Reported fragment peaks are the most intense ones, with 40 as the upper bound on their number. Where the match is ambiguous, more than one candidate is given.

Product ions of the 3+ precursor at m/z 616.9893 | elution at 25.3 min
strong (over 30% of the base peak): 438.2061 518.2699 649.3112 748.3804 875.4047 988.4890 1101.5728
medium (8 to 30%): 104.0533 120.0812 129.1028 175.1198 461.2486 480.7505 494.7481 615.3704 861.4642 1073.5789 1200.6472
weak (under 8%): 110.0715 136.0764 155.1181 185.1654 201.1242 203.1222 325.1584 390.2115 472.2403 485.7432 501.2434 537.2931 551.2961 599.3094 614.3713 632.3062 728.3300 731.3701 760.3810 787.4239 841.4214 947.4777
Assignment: FARQEGADLIVMGANTR, 99%
Chemical formula: C78H129N25O25S
Bond coverage: 9 of 16
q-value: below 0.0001
Order not shown by the fragments: F1-A7, N15-T16
Peak identities: y5 = 518.2699 | y6 = 649.3112 | y7 = 748.3804 | b8 = 875.4047 | b9 = 988.4890 | b10 = 1101.5728 | b8++ = 438.2061 | b9++ = 494.7481 | y8 = 861.4642 | F immonium = 120.0812 | y4 = 461.2486 | a10 = 1073.5789 | y1 = 175.1198 | b11 = 1200.6472 | M immonium = 104.0533 | b7 = 760.3810 | b9-H2O++ = 485.7432 | b10++ = 551.2961 | y3 = 390.2115 | y6++ = 325.1584 | y5-NH3 = 501.2434

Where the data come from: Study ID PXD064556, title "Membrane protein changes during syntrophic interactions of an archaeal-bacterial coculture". Species in the dataset: Nitratidesulfovibrio vulgaris str. Hildenborough and Methanococcus maripaludis S2. The sample: material: whole cells; medium: CCMA medium, anaerobic, 37 °C; time: stationary phase. The protease used was trypsin. Mass spectrometer Orbitrap Exploris 480, fragmentation HCD.